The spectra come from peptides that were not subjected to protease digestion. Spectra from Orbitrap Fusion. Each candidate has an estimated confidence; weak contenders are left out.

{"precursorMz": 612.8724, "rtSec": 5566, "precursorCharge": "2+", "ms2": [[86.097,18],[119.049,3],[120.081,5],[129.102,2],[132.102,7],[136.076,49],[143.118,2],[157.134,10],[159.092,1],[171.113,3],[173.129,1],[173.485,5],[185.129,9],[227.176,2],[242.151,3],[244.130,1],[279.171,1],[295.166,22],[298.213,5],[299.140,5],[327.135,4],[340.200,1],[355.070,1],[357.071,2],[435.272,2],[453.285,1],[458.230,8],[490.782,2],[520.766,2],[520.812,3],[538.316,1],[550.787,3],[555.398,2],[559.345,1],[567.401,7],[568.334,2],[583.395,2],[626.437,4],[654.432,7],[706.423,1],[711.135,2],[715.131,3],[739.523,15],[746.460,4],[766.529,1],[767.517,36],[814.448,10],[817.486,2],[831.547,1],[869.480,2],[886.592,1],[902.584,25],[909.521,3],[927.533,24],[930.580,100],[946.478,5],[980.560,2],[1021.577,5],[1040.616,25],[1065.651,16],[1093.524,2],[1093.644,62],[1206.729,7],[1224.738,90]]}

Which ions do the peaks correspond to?
132.102 -> y1; 295.166 -> y2; 458.230 -> y3; 814.448 -> y6; 927.533 -> y7; 1040.616 -> y8; 520.812 -> y8++; 185.129 -> b2; 298.213 -> b3; 567.401 -> b5; 654.432 -> b6; 767.517 -> b7; 930.580 -> b8; 1093.644 -> b9; 909.521 -> y7-H2O; 538.316 -> b9-H2O++; 157.134 -> a2; 626.437 -> a6; 739.523 -> a7; 902.584 -> a8; 1065.651 -> a9; 1224.738 -> prec; 227.176 -> int LI; 299.140 -> int YY-CO; 327.135 -> int YY; 86.097 -> imm(L/I); 136.076 -> imm(Y)

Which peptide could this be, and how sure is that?
1) ALILRSIYYL	99%